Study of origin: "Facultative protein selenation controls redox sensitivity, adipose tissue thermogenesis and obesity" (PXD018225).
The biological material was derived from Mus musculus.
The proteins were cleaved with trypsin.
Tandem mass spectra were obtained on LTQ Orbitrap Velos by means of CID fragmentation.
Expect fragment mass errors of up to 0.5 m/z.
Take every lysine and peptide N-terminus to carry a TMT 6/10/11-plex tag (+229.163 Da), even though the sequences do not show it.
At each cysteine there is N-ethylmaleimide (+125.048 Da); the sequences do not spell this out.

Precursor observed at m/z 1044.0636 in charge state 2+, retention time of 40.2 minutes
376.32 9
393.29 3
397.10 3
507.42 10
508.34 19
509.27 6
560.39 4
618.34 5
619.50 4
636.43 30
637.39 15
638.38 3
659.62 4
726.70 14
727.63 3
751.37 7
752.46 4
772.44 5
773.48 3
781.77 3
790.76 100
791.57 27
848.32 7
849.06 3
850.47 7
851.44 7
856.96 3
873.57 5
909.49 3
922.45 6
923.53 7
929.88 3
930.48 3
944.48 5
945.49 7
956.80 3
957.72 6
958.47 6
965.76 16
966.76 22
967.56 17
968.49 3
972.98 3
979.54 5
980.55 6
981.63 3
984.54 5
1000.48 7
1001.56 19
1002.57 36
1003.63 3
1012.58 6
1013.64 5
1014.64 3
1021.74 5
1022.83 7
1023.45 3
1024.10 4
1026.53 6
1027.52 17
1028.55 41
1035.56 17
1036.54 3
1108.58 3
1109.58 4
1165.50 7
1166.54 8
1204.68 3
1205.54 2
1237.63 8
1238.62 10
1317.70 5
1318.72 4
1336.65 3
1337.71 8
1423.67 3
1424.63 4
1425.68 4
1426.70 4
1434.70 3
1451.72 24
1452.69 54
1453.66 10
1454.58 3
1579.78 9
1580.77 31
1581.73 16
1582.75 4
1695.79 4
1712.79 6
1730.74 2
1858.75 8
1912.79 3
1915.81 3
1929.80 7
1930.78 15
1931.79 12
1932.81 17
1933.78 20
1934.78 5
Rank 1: YDGKWEVDEMK
How sure: 99%
Calculated monoisotopic mass: 2086.1014 Da
Explained intensity: 35%
Backbone bonds with an ion: 9 of 10
Species: Mus musculus
Annotation: y9^2 (790.76), b9 (1580.77), y3 (636.43), b8 (1451.72), b2 (508.34), b9 M+1 (1581.73), y3 M+1 (637.39), b8^2 (726.70), y2 (507.42), y1 (376.32), y9 (1579.78), b6 (1237.63), y4 (751.37), y5 (850.47), b4 (922.45), b2 M+1 (509.27), y6 (979.54), y3-H2O (618.34), y4 M+1 (752.46), b5 (1108.58), b7 (1336.65), b8-NH3 (1434.70), b1 (393.29)